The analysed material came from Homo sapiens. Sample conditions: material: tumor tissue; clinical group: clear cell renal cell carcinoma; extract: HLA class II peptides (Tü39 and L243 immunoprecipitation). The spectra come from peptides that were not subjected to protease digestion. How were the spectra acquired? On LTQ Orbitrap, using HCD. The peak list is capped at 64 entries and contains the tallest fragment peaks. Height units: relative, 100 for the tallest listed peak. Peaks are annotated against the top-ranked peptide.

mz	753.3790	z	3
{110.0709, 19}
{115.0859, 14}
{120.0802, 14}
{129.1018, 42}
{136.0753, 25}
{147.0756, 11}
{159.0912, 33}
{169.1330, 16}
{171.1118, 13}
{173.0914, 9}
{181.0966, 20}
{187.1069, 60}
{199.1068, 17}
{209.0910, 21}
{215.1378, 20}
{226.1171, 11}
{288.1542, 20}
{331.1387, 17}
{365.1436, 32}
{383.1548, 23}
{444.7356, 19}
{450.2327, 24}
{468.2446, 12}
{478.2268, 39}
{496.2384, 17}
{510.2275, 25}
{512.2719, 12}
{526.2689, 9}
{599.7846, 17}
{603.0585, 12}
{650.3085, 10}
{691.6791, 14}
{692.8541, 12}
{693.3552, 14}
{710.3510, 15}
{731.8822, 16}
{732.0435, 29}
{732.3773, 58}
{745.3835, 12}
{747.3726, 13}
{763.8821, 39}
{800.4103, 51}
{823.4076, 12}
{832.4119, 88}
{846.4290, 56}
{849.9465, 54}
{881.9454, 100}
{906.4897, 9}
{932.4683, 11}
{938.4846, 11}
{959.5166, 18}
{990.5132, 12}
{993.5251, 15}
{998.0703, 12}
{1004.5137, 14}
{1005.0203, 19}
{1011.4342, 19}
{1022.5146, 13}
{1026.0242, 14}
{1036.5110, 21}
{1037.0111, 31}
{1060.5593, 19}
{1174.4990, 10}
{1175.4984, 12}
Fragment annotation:
* 187.1069 = y2 +PA
* 745.3835 = y7
* 846.4290 = y8 +T
* 959.5166 = y9 +I
* 1060.5593 = y10 +T
* 763.8821 = y13^2+ +RYM[+15.9949]
* 832.4119 = y14^2+ +H
* 881.9454 = y15^2+ +V
* 938.4846 = y16^2+ +I
* 209.0910 = b2 +[-17.0265]-QP
* 383.1548 = b4 +SS
* 496.2384 = b5 +I
* 444.7356 = b8^2+ +VHR
* 526.2689 = b9^2+ +Y
* 599.7846 = b10^2+ +M[+15.9949]
* 650.3085 = b11^2+ +T
* 1036.5110 = b18^2+
* 731.8822 = y13-64^2+
* 800.4103 = y14-64^2+
* 823.4076 = y14-18^2+
* 849.9465 = y15-64^2+
* 906.4897 = y16-64^2+
* 365.1436 = b4-18
* 478.2268 = b5-18
* 181.0966 = a2
* 468.2446 = a5
* 732.0435 = parent-64^3+
* 747.3726 = parent-18^3+
* 215.1378 = internal-TI
* 288.1542 = internal-SSI
* 110.0709 = immonium H
* 136.0753 = immonium Y
* 732.3773 = parent-64^3+ iso1
* 1037.0111 = b18^2+ iso1
Ranked matches: {"[-17.0265]-QPSSIVHRYM[+15.9949]TITSERSVPA": 0.99}
PTMs: cyclisation to pyroglutamate on the N-terminus and oxidation on M10 | Formula: C97H156N28O32S | Theoretical neutral mass: 2257.1161 Da | Error: -0.4 ppm | Share of listed intensity explained: 68% | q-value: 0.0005 | Species: Homo sapiens | Neutral mass: 2257.115 Da